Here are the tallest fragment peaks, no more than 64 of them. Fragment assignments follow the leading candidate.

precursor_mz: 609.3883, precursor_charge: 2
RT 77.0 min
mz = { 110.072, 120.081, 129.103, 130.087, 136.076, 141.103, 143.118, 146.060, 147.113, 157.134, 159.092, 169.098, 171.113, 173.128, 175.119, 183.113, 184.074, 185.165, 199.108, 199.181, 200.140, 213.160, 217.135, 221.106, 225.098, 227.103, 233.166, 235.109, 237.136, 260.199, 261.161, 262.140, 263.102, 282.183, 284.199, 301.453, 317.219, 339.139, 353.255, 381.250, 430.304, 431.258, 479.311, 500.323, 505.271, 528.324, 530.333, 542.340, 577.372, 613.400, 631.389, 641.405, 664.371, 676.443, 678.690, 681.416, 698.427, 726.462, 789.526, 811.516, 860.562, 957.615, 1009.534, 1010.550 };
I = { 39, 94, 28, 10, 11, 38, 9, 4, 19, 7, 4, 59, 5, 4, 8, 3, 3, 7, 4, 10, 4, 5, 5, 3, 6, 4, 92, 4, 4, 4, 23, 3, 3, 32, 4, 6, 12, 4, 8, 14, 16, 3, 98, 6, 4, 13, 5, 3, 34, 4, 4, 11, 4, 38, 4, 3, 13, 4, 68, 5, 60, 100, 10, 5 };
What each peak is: 120.081 is F immonium; 129.103 is y1-H2O+; 130.087 is y1-NH3+; 141.103 is int PA-CO; 143.118 is int LG-CO; 147.113 is y1+; 169.098 is int PA; 171.113 is int LG; 185.165 is int LV-CO; 213.160 is int LV; 233.166 is a2+; 260.199 is y2+; 261.161 is b2+; 282.183 is int PAL; 284.199 is int ALV; 317.219 is y3+; 381.250 is int PALV; 430.304 is y4+; 479.311 is y9++; 542.340 is b5+; 577.372 is y5+; 641.405 is b6+; 676.443 is y6+; 789.526 is y7+; 860.562 is y8+; 957.615 is y9+
Call: IFPALVFLGLK
ID confidence: 0.99
Theoretical neutral mass: 1216.7584 Da
Intensity explained: 79%
Bond coverage: 9 of 10
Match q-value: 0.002
Protein: Transmembrane 4 L six family member 4 (tm4sf4, Q6DBQ4)
Species: Danio rerio

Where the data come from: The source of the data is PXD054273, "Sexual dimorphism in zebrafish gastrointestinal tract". The sample material stems from Danio rerio. Sample details: material: gastrointestinal tract. Proteins were proteolysed with trypsin. Instrument used: Q Exactive HF. Fragmentation used: HCD.